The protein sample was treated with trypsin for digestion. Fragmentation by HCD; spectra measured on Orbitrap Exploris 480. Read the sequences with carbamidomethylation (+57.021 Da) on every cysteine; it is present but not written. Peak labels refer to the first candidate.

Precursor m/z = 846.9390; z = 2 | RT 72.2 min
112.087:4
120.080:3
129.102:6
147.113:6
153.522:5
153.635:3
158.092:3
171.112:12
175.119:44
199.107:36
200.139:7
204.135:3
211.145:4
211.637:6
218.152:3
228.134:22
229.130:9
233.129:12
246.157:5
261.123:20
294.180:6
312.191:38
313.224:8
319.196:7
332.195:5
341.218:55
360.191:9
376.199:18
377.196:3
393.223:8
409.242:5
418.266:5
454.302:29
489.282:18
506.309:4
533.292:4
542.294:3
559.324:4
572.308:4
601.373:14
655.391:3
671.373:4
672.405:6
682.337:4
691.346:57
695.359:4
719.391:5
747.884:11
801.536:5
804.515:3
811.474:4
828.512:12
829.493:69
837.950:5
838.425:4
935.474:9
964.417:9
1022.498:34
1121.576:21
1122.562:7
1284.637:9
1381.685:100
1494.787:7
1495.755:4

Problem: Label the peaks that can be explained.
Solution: 147.113 (y1 +K), 218.152 (y2 +A), 319.196 (y3 +T), 418.266 (y4 +V), 533.292 (y5 +D), 719.391 (y7 +SV), 935.474 (y9 +SE), 1022.498 (y10 +S), 1121.576 (y11 +V), 1284.637 (y12 +Y), 1381.685 (y13 +P), 691.346 (y13 2+), 1494.787 (y14 +I), 747.884 (y14 2+), 199.107 (b2 +TP), 312.191 (b3 +I), 409.242 (b4 +P), 572.308 (b5 +Y), 671.373 (b6 +V), 129.102 (y1-H2O), 200.139 (y2-H2O), 682.337 (y13-H2O 2+), 294.180 (b3-H2O), 171.112 (a2), 838.425 (prec-NH3 2+), 211.145 (int PI), 233.129 (int PY-CO), 261.123 (int PY), 360.191 (int PYV)

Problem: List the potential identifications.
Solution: TPIPYVSSESVDVTAK
Reliability: 99%

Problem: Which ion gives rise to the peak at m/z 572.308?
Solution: The peak at m/z 572.308 belongs to b5, i.e. the first 5 residues (TPIPY), charge 1+.

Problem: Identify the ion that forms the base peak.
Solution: At m/z 1381.685 the ion is y13, which denotes the last 13 residues (PYVSSESVDVTAK), charge 1+.

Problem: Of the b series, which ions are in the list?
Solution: b2, b3, b4, b5 and b6.